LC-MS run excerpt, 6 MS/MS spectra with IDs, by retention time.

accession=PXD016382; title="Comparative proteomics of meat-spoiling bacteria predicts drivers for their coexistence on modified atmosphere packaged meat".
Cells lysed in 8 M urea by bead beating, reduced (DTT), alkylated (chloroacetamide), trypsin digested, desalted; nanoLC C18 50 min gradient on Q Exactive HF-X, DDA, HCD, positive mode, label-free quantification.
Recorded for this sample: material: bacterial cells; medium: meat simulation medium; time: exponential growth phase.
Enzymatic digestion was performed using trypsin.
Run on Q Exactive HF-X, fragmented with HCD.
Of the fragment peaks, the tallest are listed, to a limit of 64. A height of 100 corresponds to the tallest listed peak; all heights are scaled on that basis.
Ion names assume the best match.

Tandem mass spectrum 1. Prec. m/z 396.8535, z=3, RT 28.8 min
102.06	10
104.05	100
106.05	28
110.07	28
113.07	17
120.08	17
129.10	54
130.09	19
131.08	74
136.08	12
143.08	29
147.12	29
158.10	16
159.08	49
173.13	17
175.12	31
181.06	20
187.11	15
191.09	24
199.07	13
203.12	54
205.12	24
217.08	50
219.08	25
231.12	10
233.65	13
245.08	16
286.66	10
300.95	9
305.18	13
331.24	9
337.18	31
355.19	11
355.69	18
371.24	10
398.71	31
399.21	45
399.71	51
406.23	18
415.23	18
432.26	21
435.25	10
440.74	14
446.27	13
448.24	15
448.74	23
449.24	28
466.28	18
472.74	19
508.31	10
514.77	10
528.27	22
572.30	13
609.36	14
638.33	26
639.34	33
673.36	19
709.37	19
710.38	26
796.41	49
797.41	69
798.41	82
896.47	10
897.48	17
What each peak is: y1 175.12, y3 435.25, y4 572.30, y4++ 286.66, y5 673.36, y5++ 337.18, y7++ 415.23, y8++ 472.74, b2 245.08, y3-CH4SO 371.24, y4-CH4SO 508.31, y5-CH4SO++ 305.18, y8-CH4SO++ 440.74, a2 217.08, Imm-E 102.06, Imm-M 104.05, Imm-H 110.07
Top hit: DEDGVTHM(+15.99)LR, very strong, 99%
Measured neutral mass: 1187.539 Da
Probable co-eluting peptide: ASMVSAGDYKR, 3+, precursor 395.53. Ions: b2 159.08, y3 466.28, y5 638.33, y6 709.37, y7 796.41

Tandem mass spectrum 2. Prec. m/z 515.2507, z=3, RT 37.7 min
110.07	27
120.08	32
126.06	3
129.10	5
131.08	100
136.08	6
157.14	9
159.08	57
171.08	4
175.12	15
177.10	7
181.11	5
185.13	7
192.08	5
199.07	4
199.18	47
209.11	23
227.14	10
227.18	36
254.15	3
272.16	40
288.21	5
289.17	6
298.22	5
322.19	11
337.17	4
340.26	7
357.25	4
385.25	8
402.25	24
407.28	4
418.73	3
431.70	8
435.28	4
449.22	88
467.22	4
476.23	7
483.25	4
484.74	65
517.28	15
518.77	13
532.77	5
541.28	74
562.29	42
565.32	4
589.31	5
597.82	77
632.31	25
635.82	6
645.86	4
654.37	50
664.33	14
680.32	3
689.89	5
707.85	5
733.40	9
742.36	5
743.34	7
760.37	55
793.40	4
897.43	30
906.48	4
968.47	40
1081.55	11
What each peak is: y1 175.12, y2 289.17, y3 402.25, y4 565.32, y6++ 418.73, y7++ 483.25, y8++ 518.77, y9++ 562.29, y10++ 635.82, y11++ 664.33, y12++ 707.85, b2-H2O 199.07, Imm-F 120.08, Imm-Y 136.08
Top hit: ESGFSAERDYLNR, strong, 90%
Measured neutral mass: 1542.730 Da

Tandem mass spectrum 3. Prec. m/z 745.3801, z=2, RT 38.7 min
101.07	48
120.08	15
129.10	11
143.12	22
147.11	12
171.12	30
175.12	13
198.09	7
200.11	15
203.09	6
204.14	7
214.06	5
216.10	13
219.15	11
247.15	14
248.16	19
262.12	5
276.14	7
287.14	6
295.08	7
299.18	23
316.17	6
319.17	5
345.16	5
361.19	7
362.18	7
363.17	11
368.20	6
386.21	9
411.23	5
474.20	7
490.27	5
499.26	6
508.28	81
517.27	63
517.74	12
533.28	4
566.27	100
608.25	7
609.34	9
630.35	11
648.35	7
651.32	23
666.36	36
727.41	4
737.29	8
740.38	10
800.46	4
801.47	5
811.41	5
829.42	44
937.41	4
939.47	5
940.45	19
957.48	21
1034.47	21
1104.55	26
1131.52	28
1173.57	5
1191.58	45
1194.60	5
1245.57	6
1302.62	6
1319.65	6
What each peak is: y1 147.11, y2 248.16, y3 411.23, y4 508.28, y5 609.34, y6 666.36, y7 829.42, y8 957.48, y9 1104.55, y10 1191.58, y11 1319.65, b2 171.12, b3 299.18, b4 386.21, b5 533.28, y1-H2O 129.10, y4-H2O 490.27, y6-H2O 648.35, y7-H2O 811.41, y8-H2O 939.47, y8-NH3 940.45, y10-H2O 1173.57, y11-NH3 1302.62, y11-H2O++ 651.32, b4-H2O 368.20, a2 143.12, internal-QS-H2O 198.09, internal-AQ 200.11, internal-QS 216.10, internal-FQ 276.14, internal-AQS 287.14, internal-QSF-H2O 345.16, internal-TPY 362.18, internal-QSF 363.17, Imm-Q 101.07, Imm-F 120.08
Top hit: VAQSFQYGTPYTK, very strong, 99%
Measured neutral mass: 1488.746 Da
Probable co-eluting peptide: VFNPPTVEGTC(+57.02)DR, 2+, precursor 746.36. Ions: y1 175.12, b2 247.15, b3 361.19, y5 608.25, y6 737.29, y8 937.41, y9 1034.47, y10 1131.52, y11 1245.57

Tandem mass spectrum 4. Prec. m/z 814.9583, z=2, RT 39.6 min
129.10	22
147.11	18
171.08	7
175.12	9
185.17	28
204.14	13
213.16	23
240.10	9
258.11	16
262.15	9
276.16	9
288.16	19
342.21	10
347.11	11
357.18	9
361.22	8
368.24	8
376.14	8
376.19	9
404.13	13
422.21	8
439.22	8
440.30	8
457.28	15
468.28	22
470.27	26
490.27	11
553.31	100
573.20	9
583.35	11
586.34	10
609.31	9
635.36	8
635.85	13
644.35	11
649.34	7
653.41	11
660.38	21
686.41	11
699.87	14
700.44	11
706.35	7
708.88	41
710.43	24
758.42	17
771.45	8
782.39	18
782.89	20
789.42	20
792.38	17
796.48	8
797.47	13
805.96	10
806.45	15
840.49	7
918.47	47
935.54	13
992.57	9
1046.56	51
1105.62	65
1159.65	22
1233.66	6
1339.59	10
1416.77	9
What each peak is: y1 175.12, y2 262.15, y3 361.22, y4 490.27, y6 660.38, y7 789.42, y8 918.47, y9 1046.56, y10 1159.65, y11++ 644.35, y12++ 708.88, y13++ 758.42, b2 213.16, b3 342.21, b4 470.27, b5 583.35, b7 840.49, y11-H2O++ 635.36, y11-NH3++ 635.85, y12-H2O++ 699.87, a2 185.17, internal-VEQ 357.18
Top hit: IVEQLKEEGIEVSR, very strong, 99%
Measured neutral mass: 1627.902 Da

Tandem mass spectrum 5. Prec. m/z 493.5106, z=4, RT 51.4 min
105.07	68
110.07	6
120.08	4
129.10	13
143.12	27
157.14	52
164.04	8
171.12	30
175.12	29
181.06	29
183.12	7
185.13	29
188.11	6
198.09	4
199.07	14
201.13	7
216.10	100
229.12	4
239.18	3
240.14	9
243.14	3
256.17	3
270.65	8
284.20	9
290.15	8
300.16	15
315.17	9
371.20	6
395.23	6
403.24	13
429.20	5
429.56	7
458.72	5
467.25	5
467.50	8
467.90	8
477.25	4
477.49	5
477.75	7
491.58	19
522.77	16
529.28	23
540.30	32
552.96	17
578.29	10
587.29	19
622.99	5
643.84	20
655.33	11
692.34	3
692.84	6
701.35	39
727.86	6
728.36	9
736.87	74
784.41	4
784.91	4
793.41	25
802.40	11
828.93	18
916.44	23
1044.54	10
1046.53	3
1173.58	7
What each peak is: y1 175.12, y2 290.15, y3 403.24, y4 540.30, y4++ 270.65, y5 655.33, y6 802.40, y7 916.44, y7++ 458.72, y8 1044.54, y8++ 522.77, y9 1173.58, y9++ 587.29, y10++ 643.84, y10+++ 429.56, y11++ 701.35, y11+++ 467.90, y12++ 736.87, y12+++ 491.58, y13++ 793.41, y13+++ 529.28, y14++ 828.93, y14+++ 552.96, b2 216.10, b3 315.17, b14++ 784.91, y9-H2O++ 578.29, y11-H2O++ 692.34, y12-H2O++ 727.86, y12-NH3++ 728.36, y13-H2O++ 784.41, b2-H2O 198.09, b2-NH3 199.07, a2 188.11, internal-VA-CO 143.12, internal-AL-CO 157.14, internal-VA 171.12, internal-AL 185.13, internal-DI-CO 201.13, internal-DI 229.12, internal-IE 243.14, internal-ALA 256.17, internal-VAL 284.20, internal-LAD 300.16, internal-ALAD 371.20, internal-ADIE 429.20, Imm-H 110.07, Imm-F 120.08
Top hit: SQVALADIEKNFDHLDR, very strong, 99%
Measured neutral mass: 1970.013 Da

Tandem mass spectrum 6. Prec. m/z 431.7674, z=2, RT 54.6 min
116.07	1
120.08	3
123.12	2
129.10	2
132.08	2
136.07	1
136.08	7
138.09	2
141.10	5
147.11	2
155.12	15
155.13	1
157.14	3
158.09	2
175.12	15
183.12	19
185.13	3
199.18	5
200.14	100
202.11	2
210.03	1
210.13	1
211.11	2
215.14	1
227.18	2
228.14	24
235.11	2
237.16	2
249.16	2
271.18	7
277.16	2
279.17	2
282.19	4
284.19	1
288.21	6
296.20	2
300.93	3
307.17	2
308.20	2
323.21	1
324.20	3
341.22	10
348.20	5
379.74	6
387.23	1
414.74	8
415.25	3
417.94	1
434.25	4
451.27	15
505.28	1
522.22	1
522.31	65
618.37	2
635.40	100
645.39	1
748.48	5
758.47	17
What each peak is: y1 175.12, y2 288.21, y3 451.27, y4 522.31, y5 635.40, y6 748.48, b2 228.14, b3 341.22, y1-NH3 158.09, y2-NH3 271.18, y3-NH3 434.25, y4-NH3 505.28, y5-NH3 618.37, b2-H2O 210.13, b2-NH3 211.11, b3-H2O 323.21, b3-NH3 324.20, a2 200.14, internal-LA-CO 157.14, internal-LA 185.13, internal-LL-CO 199.18, internal-LL 227.18, internal-AY 235.11, internal-YL-CO 249.16, internal-YL 277.16, internal-LAY 348.20, Imm-Y 136.08
Top hit: NLLAYLR, very strong, 99%
Measured neutral mass: 861.520 Da